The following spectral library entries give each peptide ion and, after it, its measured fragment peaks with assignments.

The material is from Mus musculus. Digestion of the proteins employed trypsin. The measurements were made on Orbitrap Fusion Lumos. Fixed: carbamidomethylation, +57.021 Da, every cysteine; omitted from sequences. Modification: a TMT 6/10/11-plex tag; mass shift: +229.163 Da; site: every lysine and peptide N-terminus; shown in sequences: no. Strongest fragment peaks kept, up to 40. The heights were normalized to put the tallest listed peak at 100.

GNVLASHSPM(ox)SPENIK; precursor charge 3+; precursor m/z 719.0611
155.119 7
175.120 10
188.160 9
225.098 10
230.171 100 cleaved tag
236.092 17
245.096 12
248.181 41
264.087 9
375.236 10
376.276 52 y1
383.217 15
393.234 12
453.698 7
459.926 8
472.310 13 a3
473.329 15
484.278 9
500.304 20 b3
506.317 9
531.036 7
601.388 11
603.404 9 y3
613.388 16 b4
636.393 12
656.877 9
665.877 8
678.330 8
678.409 9
684.424 30 b5
687.391 22
702.408 10
771.458 31 b6
829.504 17 y5
916.530 11 y6
965.533 10
1096.620 14 y8-CH4SO
1216.640 8
1776.426 10
1861.836 8
Assignment confidence: 0.99

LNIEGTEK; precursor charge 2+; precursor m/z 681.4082
173.150 5
176.160 5
186.153 4
188.160 7
200.140 4 NI-CO internal
228.135 3 NI internal
229.167 3
230.171 100 cleaved tag
248.181 3
315.260 21 a1
343.255 25 b1
376.277 26 y1
429.303 6 a2
457.298 40 b2
458.282 3
505.320 10 y2
542.388 17 a3
570.383 14 b3
606.368 6 y3
663.389 29 y4
671.431 6 a4
672.896 6 prec-NH3++
699.426 20 b4
756.448 7 b5
774.421 5 y5-H2O
792.432 20 y5
829.500 4 a6
857.495 6 b6
905.516 7 y6
958.542 3 a7
986.537 7 b7
1002.535 3 y7-NH3
1004.549 5
1019.559 15 y7
1132.643 7
1186.663 4
1189.670 4
1203.681 13
1204.681 22
1207.689 14
Assignment confidence: 0.99

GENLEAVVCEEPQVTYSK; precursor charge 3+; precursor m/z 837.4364
120.081 49
136.076 42 imm(Y)
146.644 10
158.093 10
159.092 18
175.087 37
175.119 41
201.123 9
226.119 39
230.170 100 cleaved tag
241.082 9
248.181 74
270.109 9
273.212 10
302.878 10
306.161 18
325.187 17 PQV internal
334.156 9
359.213 10
376.276 42 y1
433.297 23
463.308 24 y2
530.279 22 b3
615.367 11 a4
626.371 31 y3
643.364 19 b4
658.389 14
727.418 22 y4
772.404 45 b5
815.447 12 a6
843.442 55 b6
860.448 11
938.517 9
942.508 26 b7
1032.505 20
1051.599 13 y7
1282.468 9
1331.647 9
1373.053 10
1974.089 11
Assignment confidence: 0.98